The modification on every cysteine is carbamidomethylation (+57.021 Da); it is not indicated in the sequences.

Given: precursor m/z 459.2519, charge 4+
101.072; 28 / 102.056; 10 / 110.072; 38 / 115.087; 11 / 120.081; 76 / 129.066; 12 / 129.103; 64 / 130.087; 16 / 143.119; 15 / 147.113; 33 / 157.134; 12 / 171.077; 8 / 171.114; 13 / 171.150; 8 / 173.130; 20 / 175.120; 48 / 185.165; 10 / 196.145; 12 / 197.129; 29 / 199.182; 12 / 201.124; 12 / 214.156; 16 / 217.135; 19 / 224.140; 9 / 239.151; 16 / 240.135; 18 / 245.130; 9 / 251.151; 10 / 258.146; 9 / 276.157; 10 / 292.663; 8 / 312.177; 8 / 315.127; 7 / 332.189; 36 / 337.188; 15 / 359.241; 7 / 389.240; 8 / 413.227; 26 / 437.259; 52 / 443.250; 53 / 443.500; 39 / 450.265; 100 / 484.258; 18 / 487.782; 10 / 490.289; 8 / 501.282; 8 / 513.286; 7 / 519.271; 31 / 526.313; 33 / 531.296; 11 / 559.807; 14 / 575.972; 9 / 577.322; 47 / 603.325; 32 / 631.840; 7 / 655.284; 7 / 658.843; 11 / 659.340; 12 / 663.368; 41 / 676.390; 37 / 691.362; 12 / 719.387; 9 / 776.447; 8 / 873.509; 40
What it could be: {"QKPFQSGSTPLHLTHR": "almost certain, 99%"}
Mods: none; Chemical formula: C81H128N26O23; Calculated monoisotopic mass: 1832.9646 Da; Bonds covered: 12 of 15; Protein match: WD repeat and HMG-box DNA-binding protein 1 (WDHD1, O75717); Organism: Homo sapiens; Precursor neutral mass: 1832.978 Da; Stretches of unproven order: Q1-F4
Fragment assignments:
101.07,a1
110.07,imm. H
120.08,imm. F
175.12,y1
217.14,internal PF-CO
239.15,b2-H2O
240.14,b2-NH3
245.13,internal PF
251.15,internal LH
312.18,y2
332.19,y5^2
337.19,b3-NH3
413.23,y3
437.26,y7^2
484.26,b4-NH3
487.78,y8^2
501.28,b4
526.31,y4
531.30,y9^2
559.81,y10^2
603.33,y11^2
658.84,y12-NH3^2
659.34,y12-NH3^2+i
663.37,y5
776.45,y6
873.51,y7

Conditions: Taxonomy: Homo sapiens. The sample: material: cell line; clinical group: cervical cancer; strain: ME180C13. Digestion: trypsin. These are HCD spectra.